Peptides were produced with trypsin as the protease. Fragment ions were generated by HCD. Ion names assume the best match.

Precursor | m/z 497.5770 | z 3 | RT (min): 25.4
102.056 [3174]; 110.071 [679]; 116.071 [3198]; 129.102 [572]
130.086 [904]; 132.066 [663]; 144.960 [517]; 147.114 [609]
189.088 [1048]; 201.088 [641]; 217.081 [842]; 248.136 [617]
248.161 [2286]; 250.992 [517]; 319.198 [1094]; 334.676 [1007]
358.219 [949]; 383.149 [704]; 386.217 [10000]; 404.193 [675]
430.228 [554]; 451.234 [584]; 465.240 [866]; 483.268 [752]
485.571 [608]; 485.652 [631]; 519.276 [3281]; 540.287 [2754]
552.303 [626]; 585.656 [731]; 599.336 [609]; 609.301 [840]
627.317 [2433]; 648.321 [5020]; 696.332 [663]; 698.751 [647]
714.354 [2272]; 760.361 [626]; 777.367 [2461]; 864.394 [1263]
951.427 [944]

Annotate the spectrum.
147.114: y1
248.161: y2
319.198: y3
519.276: y5
648.321: y6
777.367: y7
864.394: y8
951.427: y9
386.217: b3
483.268: b4
540.287: b5
627.317: b6
714.354: b7
129.102: y1-H2O
130.086: y1-NH3
116.071: y2-NH3^2+
430.228: y4-H2O
358.219: a3
189.088: SE-CO internal
201.088: EA internal
217.081: SE internal
102.056: Imm-E

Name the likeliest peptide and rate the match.
RTQPGSSEEAEATK
Match confidence: confident

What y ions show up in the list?
y1, y2, y3, y5, y6, y7, y8 and y9.

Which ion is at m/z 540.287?
The signal at m/z 540.287 is annotated b5: the first 5 residues (RTQPG), charge 1+.

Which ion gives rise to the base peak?
m/z 386.217 is b3: the first 3 residues (RTQ), charge 1+.

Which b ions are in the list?
b3, b4, b5, b6 and b7.